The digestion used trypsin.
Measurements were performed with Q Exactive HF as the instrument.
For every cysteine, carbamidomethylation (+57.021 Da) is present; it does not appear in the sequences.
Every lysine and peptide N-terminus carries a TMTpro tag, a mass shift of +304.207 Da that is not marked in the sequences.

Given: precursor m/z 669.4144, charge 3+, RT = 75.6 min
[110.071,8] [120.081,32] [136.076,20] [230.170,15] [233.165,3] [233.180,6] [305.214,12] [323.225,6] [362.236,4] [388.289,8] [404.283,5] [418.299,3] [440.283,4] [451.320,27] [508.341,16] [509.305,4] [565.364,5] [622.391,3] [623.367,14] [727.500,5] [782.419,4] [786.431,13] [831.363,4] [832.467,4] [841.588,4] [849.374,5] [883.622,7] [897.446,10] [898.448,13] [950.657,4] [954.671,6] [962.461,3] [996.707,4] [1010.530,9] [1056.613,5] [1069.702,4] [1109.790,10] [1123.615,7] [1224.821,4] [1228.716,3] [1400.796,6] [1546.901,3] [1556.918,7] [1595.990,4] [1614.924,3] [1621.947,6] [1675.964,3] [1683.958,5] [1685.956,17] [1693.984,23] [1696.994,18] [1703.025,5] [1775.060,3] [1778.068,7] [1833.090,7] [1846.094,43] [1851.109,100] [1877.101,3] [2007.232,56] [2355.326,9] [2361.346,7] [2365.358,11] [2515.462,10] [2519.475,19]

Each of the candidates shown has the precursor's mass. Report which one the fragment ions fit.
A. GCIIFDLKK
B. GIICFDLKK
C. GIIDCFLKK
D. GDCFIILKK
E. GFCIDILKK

The peptide is GFCIDILKK (E).

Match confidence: high
Matched peaks: 120.08 (imm F) | 451.32 (y_1) | 305.21 (intact tag) | 1109.79 (y_4) | 897.45 (b_5) | 1010.53 (b_6) | 1123.62 (b_7) | 883.62 (y_2) | 362.24 (b_1) | 996.71 (y_3) | 782.42 (b_4) | 509.31 (b_2) | 1224.82 (y_5)